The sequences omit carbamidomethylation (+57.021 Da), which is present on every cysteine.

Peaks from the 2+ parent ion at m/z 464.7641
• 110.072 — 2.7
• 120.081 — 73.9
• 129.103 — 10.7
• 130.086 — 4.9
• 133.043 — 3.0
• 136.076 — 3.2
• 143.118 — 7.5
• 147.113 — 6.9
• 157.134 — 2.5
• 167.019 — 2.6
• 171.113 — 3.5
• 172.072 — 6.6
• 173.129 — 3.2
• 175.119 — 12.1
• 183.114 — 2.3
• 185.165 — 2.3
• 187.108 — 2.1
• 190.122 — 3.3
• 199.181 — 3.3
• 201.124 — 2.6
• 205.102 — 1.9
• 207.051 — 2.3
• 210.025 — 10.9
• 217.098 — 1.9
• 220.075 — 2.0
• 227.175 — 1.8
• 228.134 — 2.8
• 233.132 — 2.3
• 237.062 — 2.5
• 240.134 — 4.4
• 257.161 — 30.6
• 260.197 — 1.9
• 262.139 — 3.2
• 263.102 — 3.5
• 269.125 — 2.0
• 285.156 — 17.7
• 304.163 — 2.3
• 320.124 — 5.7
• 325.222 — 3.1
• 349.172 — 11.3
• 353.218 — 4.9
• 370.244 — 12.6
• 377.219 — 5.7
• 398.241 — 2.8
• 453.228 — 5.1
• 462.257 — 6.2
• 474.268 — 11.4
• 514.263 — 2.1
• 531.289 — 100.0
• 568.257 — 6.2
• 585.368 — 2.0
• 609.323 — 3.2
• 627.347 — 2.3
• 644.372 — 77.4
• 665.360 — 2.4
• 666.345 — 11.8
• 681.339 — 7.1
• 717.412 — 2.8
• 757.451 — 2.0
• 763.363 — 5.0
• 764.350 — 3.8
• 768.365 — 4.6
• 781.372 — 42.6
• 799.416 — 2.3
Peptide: GGGLLGGIER
Posterior probability: 0.99
Modifications: none | Elemental formula: C39H69N13O13 | Calculated mass: 927.5138 Da | Precursor error: -0.1 ppm | Intensity explained: 47% | Backbone bonds with an ion: 6 of 9 | Protein match: Hsp20/alpha crystallin superfamily protein (ACA1_209250, L8GZP5) | Location: 188-197 | Organism: Acanthamoeba castellanii | Cleavage: one end was not made by the enzyme | Order taken from the database: G7-I8
Fragment matches:
m/z 531.289: y5
m/z 644.372: y6
m/z 257.161: a4
m/z 285.156: b4
m/z 370.244: a5
m/z 175.119: y1
m/z 474.268: y4
m/z 172.072: b3
m/z 398.241: b5
m/z 228.134: GGL internal
m/z 627.347: y6-NH3
m/z 304.163: y2
m/z 514.263: y5-NH3
m/z 757.451: y7

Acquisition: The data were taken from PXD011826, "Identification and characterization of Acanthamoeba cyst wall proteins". The sample was prepared from Acanthamoeba castellanii str. Neff. Sample details: strain: Neff; material: purified mature cyst walls. The peptides result from digestion with trypsin.